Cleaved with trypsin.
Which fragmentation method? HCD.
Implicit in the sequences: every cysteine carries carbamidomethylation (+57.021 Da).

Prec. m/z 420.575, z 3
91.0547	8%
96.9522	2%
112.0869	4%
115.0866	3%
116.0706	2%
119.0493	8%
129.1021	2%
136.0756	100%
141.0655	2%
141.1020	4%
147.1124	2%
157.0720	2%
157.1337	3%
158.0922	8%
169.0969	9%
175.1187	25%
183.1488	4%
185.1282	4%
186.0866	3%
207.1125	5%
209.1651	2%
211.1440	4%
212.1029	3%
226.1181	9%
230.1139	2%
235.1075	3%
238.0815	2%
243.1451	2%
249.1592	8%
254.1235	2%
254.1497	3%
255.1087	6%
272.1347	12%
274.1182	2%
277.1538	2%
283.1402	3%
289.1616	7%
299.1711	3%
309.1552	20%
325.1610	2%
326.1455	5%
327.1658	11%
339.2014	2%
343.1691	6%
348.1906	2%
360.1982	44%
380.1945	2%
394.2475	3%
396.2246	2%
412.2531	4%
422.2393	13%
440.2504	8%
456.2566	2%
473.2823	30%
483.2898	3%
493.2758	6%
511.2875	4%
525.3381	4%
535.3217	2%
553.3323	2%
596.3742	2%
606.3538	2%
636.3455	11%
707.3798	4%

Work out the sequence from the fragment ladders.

The neutral mass calculated from the precursor m/z 420.575 and charge 3+ is 1258.703 Da.

For the y series, read from the C-terminus and start from water plus a proton (19.018):
y1 175.1187: +156.1009 = R
y2 289.1616: +114.0429 = N
y3 360.1982: +71.0366 = A
y4 473.2823: +113.0841 = L/I
y5 636.3455: +163.0632 = Y
y6 707.3798: +71.0343 = A
Step from the final y ion to the whole peptide (MH+): 552.33 = a gap, not read here

b series (read from the N-terminus; start 1.007, a proton):
b2 211.1440: +210.1367 = tentatively L/I + P, order unknown
b? 339.2014: +128.0574 = tentatively Q, or A + G, order unknown
b? 440.2504: +101.0490 = T
b? 553.3323: +113.0819 = L/I

Reading, N- to C-terminus: <gap 210.1367><gap 128.0574>TLAYLANR (unresolved stretches are given as masses). L is written for L/I.

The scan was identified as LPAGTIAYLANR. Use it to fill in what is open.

210.1367 Da is LP, whose residues add up to 210.137.
128.0574 Da is AG, whose residues add up to 128.059.
The whole peptide comes to 1258.703 Da, against 1258.703 measured.

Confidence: 0.99
Fragment matches:
imm R-NH3 112.09
imm Y 136.08
PA-CO internal 141.10
IA-CO internal 157.13
y1-NH3 158.09
PA internal 169.10
y1 175.12
a2 183.15
IA internal 185.13
AN internal 186.09
AY-CO internal 207.11
b2 211.14
AGT-H2O internal 212.10
PAG internal 226.12
AGT internal 230.11
AY internal 235.11
YL-CO internal 249.16
y2-NH3 272.13
YL internal 277.15
y2 289.16
LAN internal 299.17
PAGT internal 327.17
b4 339.20
y3-NH3 343.17
IAY internal 348.19
y3 360.20
a5 412.25
b5-H2O 422.24
b5 440.25
y4-NH3 456.26
y4 473.28
PAGTIA internal 511.29
a6 525.34
b6-H2O 535.32
b6 553.33
b7-H2O 606.35
y5 636.35
y6 707.38